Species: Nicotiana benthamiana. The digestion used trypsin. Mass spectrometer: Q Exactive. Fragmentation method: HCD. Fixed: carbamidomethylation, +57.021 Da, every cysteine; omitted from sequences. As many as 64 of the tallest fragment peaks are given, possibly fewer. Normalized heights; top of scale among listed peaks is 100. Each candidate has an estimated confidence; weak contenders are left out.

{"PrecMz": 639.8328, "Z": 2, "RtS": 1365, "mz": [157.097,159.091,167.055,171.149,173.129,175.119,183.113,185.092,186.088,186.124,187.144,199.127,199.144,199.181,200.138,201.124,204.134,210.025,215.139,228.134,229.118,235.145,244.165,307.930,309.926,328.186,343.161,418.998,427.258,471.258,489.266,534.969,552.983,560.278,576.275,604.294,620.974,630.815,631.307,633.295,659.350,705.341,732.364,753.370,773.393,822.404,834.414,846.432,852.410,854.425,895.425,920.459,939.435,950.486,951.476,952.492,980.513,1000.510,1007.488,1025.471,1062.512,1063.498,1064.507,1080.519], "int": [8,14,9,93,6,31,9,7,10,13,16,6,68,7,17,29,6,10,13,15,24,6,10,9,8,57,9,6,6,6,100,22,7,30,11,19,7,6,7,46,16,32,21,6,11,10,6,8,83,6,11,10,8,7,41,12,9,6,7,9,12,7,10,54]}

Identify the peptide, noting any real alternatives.
VVEVFTDPSASK
Posterior probability: 0.99
Could also be: none close

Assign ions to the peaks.
y5: 489.266
y6: 604.294
y7: 705.341
y8: 852.410
y9: 951.476
y10: 1080.519
b2: 199.144
b3: 328.186
b4: 427.258
y5-H2O: 471.258
y10-H2O: 1062.512
y10-NH3: 1063.498
a2: 171.149
PS-CO internal: 157.097
PS internal: 185.092
VE-CO internal: 201.124
VE internal: 229.118
PSAS internal: 343.161

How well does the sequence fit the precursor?
By calculation the m/z is 639.8324, which means an error of +0.6 ppm.